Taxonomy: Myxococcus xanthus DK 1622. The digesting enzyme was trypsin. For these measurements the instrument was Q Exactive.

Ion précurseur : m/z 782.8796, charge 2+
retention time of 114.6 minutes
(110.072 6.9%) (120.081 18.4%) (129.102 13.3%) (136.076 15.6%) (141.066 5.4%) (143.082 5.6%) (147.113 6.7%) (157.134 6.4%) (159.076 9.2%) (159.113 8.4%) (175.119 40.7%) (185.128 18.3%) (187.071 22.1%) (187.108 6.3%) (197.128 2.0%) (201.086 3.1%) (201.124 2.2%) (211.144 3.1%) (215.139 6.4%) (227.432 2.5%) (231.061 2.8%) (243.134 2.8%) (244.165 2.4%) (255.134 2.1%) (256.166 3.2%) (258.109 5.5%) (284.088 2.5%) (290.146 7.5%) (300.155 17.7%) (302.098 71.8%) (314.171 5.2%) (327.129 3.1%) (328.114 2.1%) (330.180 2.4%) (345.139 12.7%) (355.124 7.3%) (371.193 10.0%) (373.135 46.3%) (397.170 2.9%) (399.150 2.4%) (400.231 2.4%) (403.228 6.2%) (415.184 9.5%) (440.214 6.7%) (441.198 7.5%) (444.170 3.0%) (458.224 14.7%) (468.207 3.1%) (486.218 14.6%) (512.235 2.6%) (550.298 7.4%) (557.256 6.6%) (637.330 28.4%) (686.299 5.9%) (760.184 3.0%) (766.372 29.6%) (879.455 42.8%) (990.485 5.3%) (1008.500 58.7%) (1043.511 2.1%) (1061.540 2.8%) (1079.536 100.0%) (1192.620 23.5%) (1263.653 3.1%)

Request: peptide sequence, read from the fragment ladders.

The precursor has m/z 782.8796 and charge 2+, which gives a neutral mass of 1563.745 Da.

y-ion ladder, read starting at the C-terminus, from H2O plus a proton (19.018):
y1 175.119: +156.101 = R
y2 290.146: +115.027 = D
y3 403.228: +113.082 = L/I
y4 550.298: +147.070 = F
y5 637.330: +87.032 = S
y6 766.372: +129.042 = E
y7 879.455: +113.083 = L/I
y8 1008.500: +129.045 = E
y9 1079.536: +71.036 = A
y10 1192.620: +113.084 = L/I
y11 1263.653: +71.033 = A
Interval from the last y ion to the full peptide (MH+): 301.10 = a mass that would fit D + W

With a proton (1.007) as the starting point, the b ladder from the N-terminus reads:
b(n) 187.071: +186.064 = a mass that would fit W, or A + D, or E + G
b(n) 302.098: +115.027 = D
b(n) 373.135: +71.037 = A
b(n) 486.218: +113.083 = L/I
b(n) 557.256: +71.038 = A
b(n) 686.299: +129.043 = E

From these steps alone: [186.064 Da]DALAELESFLDR. Leu and Ile weigh the same, so both are written L.

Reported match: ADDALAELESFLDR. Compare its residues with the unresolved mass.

The gap of 186.064 is AD, calculated 186.064.
The whole peptide comes to 1563.742 Da, against 1563.745 measured.

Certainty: 99%
Matched peaks: {"y9": 1079.536, "b3": 302.098, "y8": 1008.500, "b4": 373.135, "y7": 879.455, "y1": 175.119, "y6": 766.372, "y5": 637.330, "y10": 1192.620, "b2": 187.071, "imm(F)": 120.081, "AL internal": 185.128, "DAL internal": 300.155, "a5": 458.224, "b5": 486.218, "a4": 345.139, "DALA internal": 371.193, "DDAL internal": 415.184, "a2": 159.076, "y2": 290.146, "y4": 550.298, "b4-H2O": 355.124, "b6": 557.256, "AL-CO internal": 157.134, "EL-CO internal": 215.139, "y3": 403.228, "b7": 686.299, "y8-H2O": 990.485, "LAE internal": 314.171, "ALA internal": 256.166, "AE internal": 201.086, "y11": 1263.653, "b5-H2O": 468.207, "DD internal": 231.061, "EL internal": 243.134, "b3-H2O": 284.088}